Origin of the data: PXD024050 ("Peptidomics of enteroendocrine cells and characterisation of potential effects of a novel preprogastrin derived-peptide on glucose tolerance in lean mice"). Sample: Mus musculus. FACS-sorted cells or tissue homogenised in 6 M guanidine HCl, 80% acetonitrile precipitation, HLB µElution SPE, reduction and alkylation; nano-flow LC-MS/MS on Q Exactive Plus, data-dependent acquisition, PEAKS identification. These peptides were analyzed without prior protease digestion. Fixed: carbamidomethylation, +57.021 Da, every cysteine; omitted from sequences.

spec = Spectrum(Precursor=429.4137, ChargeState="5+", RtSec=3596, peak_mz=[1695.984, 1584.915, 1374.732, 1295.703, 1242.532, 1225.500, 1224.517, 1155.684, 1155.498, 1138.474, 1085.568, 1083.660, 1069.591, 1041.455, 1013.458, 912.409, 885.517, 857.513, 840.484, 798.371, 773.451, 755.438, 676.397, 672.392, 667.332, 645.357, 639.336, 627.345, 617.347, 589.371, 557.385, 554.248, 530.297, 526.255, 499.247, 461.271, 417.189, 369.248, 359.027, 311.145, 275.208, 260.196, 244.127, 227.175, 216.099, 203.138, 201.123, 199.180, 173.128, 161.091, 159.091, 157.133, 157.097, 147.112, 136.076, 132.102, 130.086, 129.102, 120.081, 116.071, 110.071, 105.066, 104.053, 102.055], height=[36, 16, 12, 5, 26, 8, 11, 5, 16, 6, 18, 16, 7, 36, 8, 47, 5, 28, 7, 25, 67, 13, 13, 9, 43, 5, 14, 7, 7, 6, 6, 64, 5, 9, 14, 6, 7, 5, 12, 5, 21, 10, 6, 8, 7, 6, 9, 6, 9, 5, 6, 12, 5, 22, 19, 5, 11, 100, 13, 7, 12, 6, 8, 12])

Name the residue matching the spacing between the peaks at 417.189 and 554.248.
Spacing 137.059 -> histidine (H), residue mass 137.059.

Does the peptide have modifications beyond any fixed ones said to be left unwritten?
None.

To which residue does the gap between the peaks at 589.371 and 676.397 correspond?
With a residue mass of 87.032, serine (S) matches the gap of 87.026.

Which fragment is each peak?
129.10 [y(1)-18]; 773.45 [y(7)]; 554.25 [b(4)]; 912.41 [b(7)]; 667.33 [b(5)]; 1041.46 [b(8)]; 1242.53 [b(10)]; 798.37 [b(6)]; 147.11 [y(1)]; 275.21 [y(2)]; 1155.50 [b(9)]; 639.34 [a(5)]; 499.25 [internal PSKAD]; 676.40 [y(6)]; 755.44 [y(7)-18]; 110.07 [H immonium]; 102.06 [E immonium]; 130.09 [y(1)-17]; 1224.52 [b(10)-18]; 526.26 [a(4)]; 1225.50 [b(10)-17]; 104.05 [M immonium]; 1013.46 [a(8)]; 627.35 [internal PSKADK]; 417.19 [b(3)]; 216.10 [internal SQ]; 461.27 [y(4)]; 1138.47 [b(9)-17]; 244.13 [internal DK]; 589.37 [y(5)]

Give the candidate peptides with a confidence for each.
RMEHIMNENSQPSKADKK 0.99

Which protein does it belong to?
Small integral membrane protein 24 (Smim24, Q0VG18), residues 69 to 86.

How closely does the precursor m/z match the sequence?
The calculated value is m/z 429.4135, and the resulting error is +0.5 ppm.

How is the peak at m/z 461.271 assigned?
m/z 461.271 is y(4): the last 4 residues (ADKK), charge 1+.

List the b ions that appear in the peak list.
b3, b4, b5, b6, b7, b8, b9 and b10.